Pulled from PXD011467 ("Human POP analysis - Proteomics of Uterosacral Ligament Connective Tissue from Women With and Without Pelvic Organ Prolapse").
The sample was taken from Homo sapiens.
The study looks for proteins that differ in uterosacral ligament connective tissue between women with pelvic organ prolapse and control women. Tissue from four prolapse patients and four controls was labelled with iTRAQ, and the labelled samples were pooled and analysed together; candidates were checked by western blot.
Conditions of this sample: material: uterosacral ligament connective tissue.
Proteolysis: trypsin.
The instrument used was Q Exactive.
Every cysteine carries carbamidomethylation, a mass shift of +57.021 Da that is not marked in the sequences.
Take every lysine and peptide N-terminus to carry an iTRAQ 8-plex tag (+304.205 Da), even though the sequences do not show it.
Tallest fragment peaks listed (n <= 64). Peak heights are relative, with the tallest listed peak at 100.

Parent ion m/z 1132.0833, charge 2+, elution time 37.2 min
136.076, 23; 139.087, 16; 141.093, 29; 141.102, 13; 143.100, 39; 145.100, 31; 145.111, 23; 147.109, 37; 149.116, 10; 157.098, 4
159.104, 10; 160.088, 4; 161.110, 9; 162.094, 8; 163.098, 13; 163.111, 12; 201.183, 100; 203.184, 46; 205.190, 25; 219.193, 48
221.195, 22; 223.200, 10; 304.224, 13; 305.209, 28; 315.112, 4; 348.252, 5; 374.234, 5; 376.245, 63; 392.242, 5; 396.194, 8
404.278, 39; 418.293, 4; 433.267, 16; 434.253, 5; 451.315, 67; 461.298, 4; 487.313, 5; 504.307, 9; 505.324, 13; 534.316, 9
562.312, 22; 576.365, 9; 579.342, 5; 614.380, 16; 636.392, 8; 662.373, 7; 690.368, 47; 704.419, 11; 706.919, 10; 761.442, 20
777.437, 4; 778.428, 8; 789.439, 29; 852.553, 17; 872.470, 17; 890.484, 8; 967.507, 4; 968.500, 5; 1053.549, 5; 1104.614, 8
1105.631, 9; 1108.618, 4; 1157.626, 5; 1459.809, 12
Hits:
1. AGEQVTYTCATYYK (very strong)
Theoretical neutral mass: 2262.1452 Da; Precursor mass error: +3.0 ppm; Organism: Homo sapiens; Precursor neutral mass: 2262.152 Da; Order taken from the database: T8-T11
Peak assignments: immonium Y at 136.076, cleaved tag at 305.209, a1 at 348.252, b1 at 376.245, b2 at 433.267, y1 at 451.315, a3 at 534.316, b3 at 562.312, y2 at 614.380, a4 at 662.373, b4 at 690.368, y3 at 777.437, b5 at 789.439, b6-H2O at 872.470, b6 at 890.484, b7 at 1053.549
Probably co-isolated: VTAQGPGLEPSGNIANK, charge 2, m/z 1131.13; its peaks: b2 at 505.324, b3 at 576.365, y3 at 636.392, b4 at 704.419, b5 at 761.442